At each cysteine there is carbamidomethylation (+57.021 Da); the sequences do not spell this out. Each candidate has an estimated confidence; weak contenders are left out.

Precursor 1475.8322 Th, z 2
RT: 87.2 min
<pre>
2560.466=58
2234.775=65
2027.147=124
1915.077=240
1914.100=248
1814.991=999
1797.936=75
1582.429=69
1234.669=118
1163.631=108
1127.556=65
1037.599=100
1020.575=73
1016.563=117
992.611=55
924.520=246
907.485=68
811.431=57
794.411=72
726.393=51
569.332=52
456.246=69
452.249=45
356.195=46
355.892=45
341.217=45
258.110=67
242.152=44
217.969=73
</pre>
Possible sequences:
#1 VVEQLQNLIVPQELLAFAQEIVSELK	fairly high, 90%
Modifications: none; Molecular formula: C135H224N32O41; Monoisotopic mass: 2949.6427 Da; Precursor error: +2.4 ppm; Bond coverage: 9 of 25; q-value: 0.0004; From protein: Apolipophorins (Q9U943); Residues: 2666-2691; Neutral mass: 2949.650 Da
Peak annotations: [(1814.991, "y16"), (924.520, "b8"), (2027.147, "y18"), (1234.669, "y11"), (1016.563, "y9"), (1163.631, "y10"), (1037.599, "b9"), (1020.575, "b9-NH3"), (794.411, "b7-NH3"), (456.246, "b4"), (907.485, "b8-NH3"), (258.110, "EQ internal"), (811.431, "b7"), (569.332, "b5"), (356.195, "LQN internal"), (341.217, "NLI internal"), (242.152, "QL internal")]

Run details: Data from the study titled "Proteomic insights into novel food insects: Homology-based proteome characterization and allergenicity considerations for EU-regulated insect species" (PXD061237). Sample details: material: dried whole insect powder. Peptides were produced with trypsin as the protease. Instrument of acquisition: Q Exactive HF.